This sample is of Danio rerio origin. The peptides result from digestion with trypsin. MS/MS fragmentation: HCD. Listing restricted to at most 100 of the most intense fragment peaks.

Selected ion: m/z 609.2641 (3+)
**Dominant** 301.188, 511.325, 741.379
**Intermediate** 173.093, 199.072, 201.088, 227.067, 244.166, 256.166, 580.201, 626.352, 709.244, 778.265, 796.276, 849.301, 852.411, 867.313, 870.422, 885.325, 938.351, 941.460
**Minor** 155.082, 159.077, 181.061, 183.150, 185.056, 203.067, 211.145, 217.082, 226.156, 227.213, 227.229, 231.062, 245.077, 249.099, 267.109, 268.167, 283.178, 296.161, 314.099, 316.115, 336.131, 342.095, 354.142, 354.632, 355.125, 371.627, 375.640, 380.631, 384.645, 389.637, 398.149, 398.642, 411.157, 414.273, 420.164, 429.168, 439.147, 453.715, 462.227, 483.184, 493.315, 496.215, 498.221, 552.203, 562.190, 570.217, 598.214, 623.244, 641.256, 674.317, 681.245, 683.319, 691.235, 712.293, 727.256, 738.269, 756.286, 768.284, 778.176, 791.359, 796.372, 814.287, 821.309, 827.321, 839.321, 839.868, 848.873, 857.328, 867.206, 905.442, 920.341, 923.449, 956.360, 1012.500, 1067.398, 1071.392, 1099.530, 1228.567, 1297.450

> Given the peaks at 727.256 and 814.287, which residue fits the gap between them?
The gap is 87.031, which matches serine (S), residue mass 87.032.

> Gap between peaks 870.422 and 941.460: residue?
A residue mass of 71.037, that of alanine (A), matches the observed gap of 71.038.

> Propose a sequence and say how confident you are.
Q[Deamidated]DSEHESAAEDDPLGPK
Conf.: almost certain
Next best: n/a

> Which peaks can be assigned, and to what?
155.082,int. GP
159.077,int. SA
173.093,int. AE-CO
183.150,int. PL-CO
185.056,int. DS-H2O
201.088,int. AE
203.067,int. DS
211.145,int. PL
217.082,a(2)
226.156,y(2)-H2O
227.067,b(2)-H2O
231.062,int. DD
244.166,y(2)
245.077,b(2)
249.099,int. EH-H2O
256.166,y(5)^2
267.109,int. EH
268.167,int. PLG
283.178,y(3)-H2O
301.188,y(3)
314.099,b(3)-H2O
316.115,int. AED
336.131,int. SEH-H2O
354.142,int. SEH
355.125,b(6)-H2O^2
398.642,b(7)-H2O^2
414.273,y(4)
462.227,y(9)-H2O^2
483.184,int. SEHE
511.325,y(5)
570.217,a(5)
580.201,b(5)-H2O
598.214,b(5)
626.352,y(6)
674.317,y(13)-H2O^2
683.319,y(13)^2
709.244,b(6)-H2O
727.256,b(6)
741.379,y(7)
791.359,y(15)^2
796.276,b(7)-H2O
814.287,b(7)
839.868,y(16)-H2O^2
848.873,y(16)^2
852.411,y(8)-H2O
857.328,a(8)
867.313,b(8)-H2O
870.422,y(8)
885.325,b(8)
923.449,y(9)-H2O
938.351,b(9)-H2O
941.460,y(9)
956.360,b(9)
1012.500,y(10)
1067.398,b(10)-H2O
1099.530,y(11)
1228.567,y(12)
1297.450,b(12)-H2O

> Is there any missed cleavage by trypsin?
None were missed.

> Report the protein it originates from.
Zgc:55673 protein (lsm14b, A8E580), residues 292 to 308.

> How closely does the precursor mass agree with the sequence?
The m/z calculates to 609.2623, so the error is +3.0 ppm.

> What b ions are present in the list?
b2, b5, b6, b7, b8 and b9.